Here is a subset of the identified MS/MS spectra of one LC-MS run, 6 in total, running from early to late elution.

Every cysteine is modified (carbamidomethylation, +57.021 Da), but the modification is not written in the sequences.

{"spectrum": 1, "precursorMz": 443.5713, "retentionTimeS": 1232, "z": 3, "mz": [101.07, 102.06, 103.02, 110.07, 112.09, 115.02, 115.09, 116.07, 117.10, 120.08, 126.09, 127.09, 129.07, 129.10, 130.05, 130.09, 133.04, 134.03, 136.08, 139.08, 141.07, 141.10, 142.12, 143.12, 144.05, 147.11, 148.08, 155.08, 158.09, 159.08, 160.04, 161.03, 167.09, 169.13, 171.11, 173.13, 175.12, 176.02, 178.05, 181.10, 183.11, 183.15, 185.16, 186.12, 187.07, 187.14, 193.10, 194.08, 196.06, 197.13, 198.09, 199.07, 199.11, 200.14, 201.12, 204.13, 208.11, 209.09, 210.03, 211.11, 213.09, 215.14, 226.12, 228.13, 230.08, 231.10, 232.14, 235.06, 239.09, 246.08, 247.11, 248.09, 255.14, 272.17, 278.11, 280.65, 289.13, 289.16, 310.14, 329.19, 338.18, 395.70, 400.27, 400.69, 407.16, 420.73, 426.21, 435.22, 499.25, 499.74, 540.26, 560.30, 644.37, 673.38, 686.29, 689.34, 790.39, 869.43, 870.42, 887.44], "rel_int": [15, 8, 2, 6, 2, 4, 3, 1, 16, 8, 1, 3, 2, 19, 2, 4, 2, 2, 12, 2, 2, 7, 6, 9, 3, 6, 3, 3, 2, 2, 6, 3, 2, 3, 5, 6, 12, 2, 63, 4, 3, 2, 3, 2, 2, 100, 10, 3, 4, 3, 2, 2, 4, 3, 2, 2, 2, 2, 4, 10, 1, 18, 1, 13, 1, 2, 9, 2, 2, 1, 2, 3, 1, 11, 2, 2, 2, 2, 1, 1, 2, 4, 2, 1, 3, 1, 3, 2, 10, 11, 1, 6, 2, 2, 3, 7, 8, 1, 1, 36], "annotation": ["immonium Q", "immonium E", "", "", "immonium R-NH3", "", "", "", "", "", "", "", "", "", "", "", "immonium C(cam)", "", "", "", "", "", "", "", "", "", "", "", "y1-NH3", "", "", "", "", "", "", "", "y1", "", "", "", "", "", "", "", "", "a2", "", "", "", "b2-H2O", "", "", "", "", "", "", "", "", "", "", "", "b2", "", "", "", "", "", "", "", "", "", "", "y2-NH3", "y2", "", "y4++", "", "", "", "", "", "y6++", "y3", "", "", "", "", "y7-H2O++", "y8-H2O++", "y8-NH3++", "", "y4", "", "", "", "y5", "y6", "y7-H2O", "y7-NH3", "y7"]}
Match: TIVQPTECKPR [very high, 99%]
Error: +0.2 ppm
Explained intensity: 43%
Source protein: VWFA domain-containing protein (BOX15_Mlig022224g1, A0A267GJ37)
Precursor neutral mass: 1327.692 Da

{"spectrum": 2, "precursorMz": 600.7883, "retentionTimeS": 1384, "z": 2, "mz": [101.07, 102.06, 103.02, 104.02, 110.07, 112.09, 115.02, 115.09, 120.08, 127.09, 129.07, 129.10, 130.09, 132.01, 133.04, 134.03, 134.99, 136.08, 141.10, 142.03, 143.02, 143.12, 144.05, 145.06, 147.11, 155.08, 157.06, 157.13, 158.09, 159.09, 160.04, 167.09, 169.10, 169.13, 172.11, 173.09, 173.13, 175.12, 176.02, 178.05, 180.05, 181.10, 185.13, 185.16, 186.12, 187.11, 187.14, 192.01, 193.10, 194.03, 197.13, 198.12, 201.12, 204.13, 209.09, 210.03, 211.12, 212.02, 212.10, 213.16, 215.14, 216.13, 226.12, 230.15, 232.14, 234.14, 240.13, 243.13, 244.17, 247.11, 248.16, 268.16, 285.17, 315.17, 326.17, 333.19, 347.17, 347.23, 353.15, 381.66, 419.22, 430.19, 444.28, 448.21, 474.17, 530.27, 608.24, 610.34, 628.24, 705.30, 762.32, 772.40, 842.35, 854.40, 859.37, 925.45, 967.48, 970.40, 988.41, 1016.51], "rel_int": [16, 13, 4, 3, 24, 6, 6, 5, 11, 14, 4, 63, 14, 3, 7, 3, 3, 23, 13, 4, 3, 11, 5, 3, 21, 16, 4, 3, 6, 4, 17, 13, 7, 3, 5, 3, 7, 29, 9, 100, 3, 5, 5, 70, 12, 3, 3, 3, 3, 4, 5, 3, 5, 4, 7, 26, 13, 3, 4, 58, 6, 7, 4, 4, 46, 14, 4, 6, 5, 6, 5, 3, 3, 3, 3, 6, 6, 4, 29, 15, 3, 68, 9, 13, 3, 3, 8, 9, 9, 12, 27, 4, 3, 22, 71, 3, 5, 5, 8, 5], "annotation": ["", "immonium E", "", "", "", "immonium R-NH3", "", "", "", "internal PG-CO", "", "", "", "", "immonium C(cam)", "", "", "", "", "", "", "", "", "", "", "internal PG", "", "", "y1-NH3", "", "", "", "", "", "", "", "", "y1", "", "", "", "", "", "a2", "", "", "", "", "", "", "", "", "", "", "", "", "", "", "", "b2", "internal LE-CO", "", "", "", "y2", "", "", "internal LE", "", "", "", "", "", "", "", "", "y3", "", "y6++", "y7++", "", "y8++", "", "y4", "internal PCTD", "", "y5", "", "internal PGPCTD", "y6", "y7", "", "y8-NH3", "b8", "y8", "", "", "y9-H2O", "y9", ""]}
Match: VLEPGPCTDGR [very high, 99%]
Error: +1.3 ppm
Explained intensity: 47%
Precursor neutral mass: 1199.562 Da

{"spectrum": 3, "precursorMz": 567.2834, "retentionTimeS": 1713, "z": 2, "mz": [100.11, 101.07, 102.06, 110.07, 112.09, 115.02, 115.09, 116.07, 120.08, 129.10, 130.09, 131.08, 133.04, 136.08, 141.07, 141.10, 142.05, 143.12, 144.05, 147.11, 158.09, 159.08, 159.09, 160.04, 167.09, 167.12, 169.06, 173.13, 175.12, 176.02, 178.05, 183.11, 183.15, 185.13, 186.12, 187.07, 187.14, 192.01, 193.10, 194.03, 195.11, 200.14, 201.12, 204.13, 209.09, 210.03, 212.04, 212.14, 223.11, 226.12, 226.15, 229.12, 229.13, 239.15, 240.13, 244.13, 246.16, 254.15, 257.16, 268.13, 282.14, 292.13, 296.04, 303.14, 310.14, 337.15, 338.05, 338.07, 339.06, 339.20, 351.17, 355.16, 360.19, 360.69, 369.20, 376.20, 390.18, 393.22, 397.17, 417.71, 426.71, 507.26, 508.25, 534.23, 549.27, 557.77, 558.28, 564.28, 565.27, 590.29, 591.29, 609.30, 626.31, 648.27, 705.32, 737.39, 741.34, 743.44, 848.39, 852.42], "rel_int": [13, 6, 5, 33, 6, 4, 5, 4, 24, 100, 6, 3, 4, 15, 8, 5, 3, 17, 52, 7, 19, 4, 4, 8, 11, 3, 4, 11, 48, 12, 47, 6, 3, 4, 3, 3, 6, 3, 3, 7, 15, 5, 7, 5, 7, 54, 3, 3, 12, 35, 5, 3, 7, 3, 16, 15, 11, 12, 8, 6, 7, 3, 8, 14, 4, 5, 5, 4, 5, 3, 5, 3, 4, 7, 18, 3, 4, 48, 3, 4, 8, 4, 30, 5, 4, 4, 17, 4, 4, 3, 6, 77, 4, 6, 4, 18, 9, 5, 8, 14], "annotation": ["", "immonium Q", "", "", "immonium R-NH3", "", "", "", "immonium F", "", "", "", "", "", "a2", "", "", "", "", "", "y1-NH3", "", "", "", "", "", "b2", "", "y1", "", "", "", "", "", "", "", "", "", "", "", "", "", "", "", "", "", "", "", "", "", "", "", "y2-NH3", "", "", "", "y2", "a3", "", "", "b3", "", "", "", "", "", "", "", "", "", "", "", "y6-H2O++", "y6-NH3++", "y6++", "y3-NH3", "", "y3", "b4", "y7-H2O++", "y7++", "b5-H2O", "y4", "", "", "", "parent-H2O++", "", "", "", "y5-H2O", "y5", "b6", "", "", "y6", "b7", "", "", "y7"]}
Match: [Gln->pyro-Glu]-QGLDKTDFAR [very high, 99%]
Error: +0.8 ppm
Explained intensity: 37%
Precursor neutral mass: 1132.552 Da

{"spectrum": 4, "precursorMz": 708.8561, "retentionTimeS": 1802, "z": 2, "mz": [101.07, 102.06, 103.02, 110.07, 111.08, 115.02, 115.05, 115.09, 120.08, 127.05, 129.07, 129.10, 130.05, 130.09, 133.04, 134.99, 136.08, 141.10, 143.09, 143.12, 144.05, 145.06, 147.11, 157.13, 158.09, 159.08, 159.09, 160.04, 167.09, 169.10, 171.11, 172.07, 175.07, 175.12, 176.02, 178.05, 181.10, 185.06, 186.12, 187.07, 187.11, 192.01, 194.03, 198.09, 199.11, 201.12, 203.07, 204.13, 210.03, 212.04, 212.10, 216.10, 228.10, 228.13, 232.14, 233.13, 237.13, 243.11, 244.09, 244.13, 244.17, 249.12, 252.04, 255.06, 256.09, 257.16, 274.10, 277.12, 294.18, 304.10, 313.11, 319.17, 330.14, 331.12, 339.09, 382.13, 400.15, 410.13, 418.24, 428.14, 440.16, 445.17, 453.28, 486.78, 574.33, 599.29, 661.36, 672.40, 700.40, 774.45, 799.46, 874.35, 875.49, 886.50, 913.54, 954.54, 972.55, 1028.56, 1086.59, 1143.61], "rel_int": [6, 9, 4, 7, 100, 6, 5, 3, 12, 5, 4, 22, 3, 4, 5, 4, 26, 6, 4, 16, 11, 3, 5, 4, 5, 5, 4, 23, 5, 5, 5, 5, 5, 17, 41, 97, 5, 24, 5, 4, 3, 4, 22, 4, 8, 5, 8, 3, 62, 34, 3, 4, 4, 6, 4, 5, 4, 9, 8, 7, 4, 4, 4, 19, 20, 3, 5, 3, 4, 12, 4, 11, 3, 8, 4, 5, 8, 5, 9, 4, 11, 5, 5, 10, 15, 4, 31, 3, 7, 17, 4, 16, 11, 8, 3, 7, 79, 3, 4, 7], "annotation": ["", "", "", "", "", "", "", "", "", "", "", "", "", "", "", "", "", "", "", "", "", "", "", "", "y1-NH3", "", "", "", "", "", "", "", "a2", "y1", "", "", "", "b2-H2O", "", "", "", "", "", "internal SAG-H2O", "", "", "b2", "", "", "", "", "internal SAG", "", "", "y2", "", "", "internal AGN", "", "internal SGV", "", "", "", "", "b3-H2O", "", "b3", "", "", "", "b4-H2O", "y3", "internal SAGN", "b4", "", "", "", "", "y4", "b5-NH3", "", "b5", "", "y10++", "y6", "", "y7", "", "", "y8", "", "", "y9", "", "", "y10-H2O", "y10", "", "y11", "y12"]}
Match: DSAGNPTLSGVVSGR [very high, 99%]
Error: -2.0 ppm
Explained intensity: 30%
Precursor neutral mass: 1415.698 Da

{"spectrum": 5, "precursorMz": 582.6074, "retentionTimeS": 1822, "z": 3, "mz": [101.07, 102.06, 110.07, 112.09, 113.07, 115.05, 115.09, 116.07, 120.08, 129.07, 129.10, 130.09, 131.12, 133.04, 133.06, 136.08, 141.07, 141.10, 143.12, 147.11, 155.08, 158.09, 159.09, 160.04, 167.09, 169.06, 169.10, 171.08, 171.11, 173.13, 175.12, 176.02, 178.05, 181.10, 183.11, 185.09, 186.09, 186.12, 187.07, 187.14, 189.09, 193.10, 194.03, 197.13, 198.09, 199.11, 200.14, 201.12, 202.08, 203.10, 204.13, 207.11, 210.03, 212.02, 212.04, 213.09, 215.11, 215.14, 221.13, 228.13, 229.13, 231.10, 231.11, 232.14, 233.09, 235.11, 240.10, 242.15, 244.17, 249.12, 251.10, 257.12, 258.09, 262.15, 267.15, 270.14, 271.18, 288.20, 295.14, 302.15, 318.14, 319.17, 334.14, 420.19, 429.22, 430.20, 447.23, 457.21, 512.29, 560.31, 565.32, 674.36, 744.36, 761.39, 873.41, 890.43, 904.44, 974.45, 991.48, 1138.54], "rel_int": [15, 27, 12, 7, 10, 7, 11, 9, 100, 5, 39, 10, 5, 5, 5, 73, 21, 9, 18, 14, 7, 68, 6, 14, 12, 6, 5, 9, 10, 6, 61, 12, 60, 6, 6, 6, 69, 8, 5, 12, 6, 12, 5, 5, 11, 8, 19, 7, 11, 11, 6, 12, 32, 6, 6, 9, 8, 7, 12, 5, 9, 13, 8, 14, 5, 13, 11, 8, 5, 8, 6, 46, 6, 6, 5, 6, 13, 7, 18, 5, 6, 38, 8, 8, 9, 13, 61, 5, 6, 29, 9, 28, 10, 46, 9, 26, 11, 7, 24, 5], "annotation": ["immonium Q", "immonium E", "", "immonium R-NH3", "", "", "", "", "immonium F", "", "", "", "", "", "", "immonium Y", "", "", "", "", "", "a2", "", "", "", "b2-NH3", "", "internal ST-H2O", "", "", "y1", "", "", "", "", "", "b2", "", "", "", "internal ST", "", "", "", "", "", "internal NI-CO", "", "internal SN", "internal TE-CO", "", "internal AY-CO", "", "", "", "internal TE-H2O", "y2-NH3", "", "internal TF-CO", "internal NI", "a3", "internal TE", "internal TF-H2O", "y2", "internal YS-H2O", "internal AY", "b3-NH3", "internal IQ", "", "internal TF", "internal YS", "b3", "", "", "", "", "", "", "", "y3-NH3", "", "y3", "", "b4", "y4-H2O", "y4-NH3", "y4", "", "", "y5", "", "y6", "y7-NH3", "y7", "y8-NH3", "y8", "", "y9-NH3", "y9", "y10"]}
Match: NAAYSTFTESNIQSGR [very high, 99%]
Error: -0.7 ppm
Explained intensity: 63%
Precursor neutral mass: 1744.800 Da

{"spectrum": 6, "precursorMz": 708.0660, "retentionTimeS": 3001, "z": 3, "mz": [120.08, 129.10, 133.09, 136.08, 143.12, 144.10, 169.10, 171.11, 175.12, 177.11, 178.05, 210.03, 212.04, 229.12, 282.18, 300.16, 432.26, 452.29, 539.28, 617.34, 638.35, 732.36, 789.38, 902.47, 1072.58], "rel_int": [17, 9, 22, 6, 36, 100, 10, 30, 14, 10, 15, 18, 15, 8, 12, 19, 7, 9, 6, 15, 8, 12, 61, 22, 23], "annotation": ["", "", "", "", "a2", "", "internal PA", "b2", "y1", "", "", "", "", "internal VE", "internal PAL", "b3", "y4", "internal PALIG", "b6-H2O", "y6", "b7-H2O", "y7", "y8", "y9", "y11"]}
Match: AVEVGTVPALIGLLGDNASAVR [high, 90%]
Error: -1.5 ppm
Explained intensity: 58%
Precursor neutral mass: 2121.176 Da

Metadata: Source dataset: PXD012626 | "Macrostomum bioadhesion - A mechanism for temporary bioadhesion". The sample is from Macrostomum lignano. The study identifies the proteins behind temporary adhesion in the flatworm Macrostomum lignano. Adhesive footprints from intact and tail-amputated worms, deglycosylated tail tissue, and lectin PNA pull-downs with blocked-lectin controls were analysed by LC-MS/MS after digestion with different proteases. Sample conditions: strain: DV1; material: adhesive footprints. The proteins underwent trypsin digestion. Fragmentation was carried out by HCD, with Q Exactive as the instrument.